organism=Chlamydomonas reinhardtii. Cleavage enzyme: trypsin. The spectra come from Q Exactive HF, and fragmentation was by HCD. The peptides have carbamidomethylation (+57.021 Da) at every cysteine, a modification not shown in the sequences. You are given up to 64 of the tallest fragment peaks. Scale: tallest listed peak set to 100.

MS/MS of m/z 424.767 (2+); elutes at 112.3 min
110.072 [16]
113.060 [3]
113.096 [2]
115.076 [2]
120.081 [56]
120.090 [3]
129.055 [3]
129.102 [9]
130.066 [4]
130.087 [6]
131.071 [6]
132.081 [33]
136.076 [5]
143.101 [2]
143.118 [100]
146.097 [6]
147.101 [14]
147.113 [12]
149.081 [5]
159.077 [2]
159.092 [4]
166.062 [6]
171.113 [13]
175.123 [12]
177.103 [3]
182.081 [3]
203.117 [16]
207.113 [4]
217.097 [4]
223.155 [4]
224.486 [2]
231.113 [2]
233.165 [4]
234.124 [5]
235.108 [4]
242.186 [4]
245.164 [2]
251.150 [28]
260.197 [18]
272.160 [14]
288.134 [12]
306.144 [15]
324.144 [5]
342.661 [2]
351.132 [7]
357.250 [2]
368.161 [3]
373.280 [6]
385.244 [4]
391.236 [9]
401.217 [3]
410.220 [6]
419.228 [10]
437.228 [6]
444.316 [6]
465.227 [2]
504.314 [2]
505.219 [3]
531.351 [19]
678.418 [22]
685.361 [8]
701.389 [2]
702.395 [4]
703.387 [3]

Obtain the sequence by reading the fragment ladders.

Converting the precursor at m/z 424.767 (2+) to neutral mass gives 847.519 Da.

Start at 19.018 (water plus a proton) and follow the y series from the C-terminus:
y1 147.113: +128.095 = K
y2 260.197: +113.084 = L/I
y3 373.280: +113.083 = L/I
y4 444.316: +71.036 = A
y5 531.351: +87.035 = S
y6 678.418: +147.067 = F
Whole peptide (MH+) minus the last y ion: 170.11 = a gap that could be A + V, or G + L/I

What the steps support is <170.11>FSALLK; they leave the rest open. L = Leu or Ile.

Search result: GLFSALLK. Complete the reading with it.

170.11: GL, 170.106 by calculation
Calculated mass 847.517 Da; observed 847.519 Da.

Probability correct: 99%
Ion assignments:
mz,ion
147.113,y1+ +K
260.197,y2+ +L
373.280,y3+ +L
444.316,y4+ +A
531.351,y5+ +S
678.418,y6+ +F
171.113,b2+ +GL
129.102,y1-H2O+
130.087,y1-NH3+
242.186,y2-H2O+
143.118,a2+
159.077,int. SA
207.113,int. FS-CO
217.097,int. FS-H2O
235.108,int. FS
272.160,int. SAL
288.134,int. FSA-H2O
306.144,int. FSA
385.244,int. SALL
419.228,int. LFSA
120.081,Imm-F